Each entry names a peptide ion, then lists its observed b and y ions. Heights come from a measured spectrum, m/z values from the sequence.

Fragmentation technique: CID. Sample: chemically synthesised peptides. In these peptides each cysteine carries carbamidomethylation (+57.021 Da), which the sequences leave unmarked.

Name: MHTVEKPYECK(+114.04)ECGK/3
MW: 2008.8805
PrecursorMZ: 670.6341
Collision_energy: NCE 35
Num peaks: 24
269.107 47 b2
364.165 5 y3
370.154 4 b3
448.192 1 y6++
469.223 1 b4
493.208 3 y4
558.263 2 b9++
598.265 3 b5
638.278 5 b10++
642.771 12 y9++
706.818 11 y10++
726.360 1 b6
735.345 2 y5
759.347 1 b11++
771.340 14 y11++
820.874 60 y12++
823.413 1 b7
871.398 100 y13++
895.376 7 y6
903.884 2 b13++
932.395 5 b14++
939.927 10 y14++
1024.419 2 y7
1284.535 7 y9

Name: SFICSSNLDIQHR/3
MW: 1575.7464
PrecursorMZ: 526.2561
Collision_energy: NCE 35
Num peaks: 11
235.108 20 b2
348.192 6 b3
440.236 1 y3
448.241 49 y7++
491.757 4 y8++
508.222 5 b4
535.273 9 y9++
553.320 2 y4
615.288 67 y10++
668.347 1 y5
671.830 100 y11++